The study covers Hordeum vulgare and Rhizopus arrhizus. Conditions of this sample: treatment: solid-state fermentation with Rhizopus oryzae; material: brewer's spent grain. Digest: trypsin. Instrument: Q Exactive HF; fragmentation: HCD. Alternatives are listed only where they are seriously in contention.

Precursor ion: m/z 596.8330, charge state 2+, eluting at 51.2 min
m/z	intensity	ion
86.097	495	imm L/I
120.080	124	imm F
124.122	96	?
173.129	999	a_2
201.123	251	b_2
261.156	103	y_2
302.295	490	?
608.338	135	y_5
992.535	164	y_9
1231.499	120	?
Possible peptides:
  SLGDLVSFLNK: 0.90
Monoisotopic mass: 1191.6499 Da
Error: +1.3 ppm
Explained intensity: 76%
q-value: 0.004
Taxon: Rhizopus oryzae
Observed mass: 1191.651 Da
Order not shown by the fragments: S1-L2, G3-V6, S7-L9, N10-K11